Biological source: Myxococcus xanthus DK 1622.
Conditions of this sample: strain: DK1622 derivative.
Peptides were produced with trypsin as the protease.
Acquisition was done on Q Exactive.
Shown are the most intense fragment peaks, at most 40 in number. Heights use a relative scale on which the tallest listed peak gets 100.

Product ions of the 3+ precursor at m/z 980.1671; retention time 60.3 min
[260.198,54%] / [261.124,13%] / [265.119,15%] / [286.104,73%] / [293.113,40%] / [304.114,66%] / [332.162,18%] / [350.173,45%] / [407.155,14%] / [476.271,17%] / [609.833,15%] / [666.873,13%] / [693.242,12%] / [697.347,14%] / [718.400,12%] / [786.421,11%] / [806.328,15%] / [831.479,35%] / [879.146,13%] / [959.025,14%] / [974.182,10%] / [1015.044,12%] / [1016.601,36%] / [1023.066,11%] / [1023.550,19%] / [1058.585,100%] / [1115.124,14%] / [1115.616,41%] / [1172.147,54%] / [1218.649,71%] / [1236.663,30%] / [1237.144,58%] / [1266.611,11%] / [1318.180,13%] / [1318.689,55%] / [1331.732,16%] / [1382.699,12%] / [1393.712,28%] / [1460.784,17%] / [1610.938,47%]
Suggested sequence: SSEYENLAQSLKQEISDGKIELSELK - near certain
Mods: none
Monoisotopic mass: 2937.4819 Da
Precursor mass error: -0.8 ppm
Explained intensity: 68%
Cleavages seen: 16 of 25
Protein: Chemotaxis protein MotB (MXAN_0855, Q1DE07)
Organism: Myxococcus xanthus
Order taken from the database: S10-Q13, S16-D17, G18-K19, E21-L22, S23-E24, L25-K26
Assignments:
260.198  y2
265.119  internal-EY-CO
286.104  b3-H2O
293.113  internal-EY
304.114  b3
407.155  internal-YEN
476.271  y4
609.833  y11^2
693.242  b6-NH3
718.400  y6
786.421  y14-NH3^2
806.328  b7-NH3
831.479  y7
959.025  y17^2
974.182  prec-H2O^3
1016.601  y9
1023.066  y18^2
1058.585  y19^2
1115.124  y20^2
1172.147  y21^2
1218.649  y11
1236.663  y22^2
1266.611  b23-H2O^2
1318.180  y23^2
1331.732  y12
1382.699  y24^2
1460.784  y13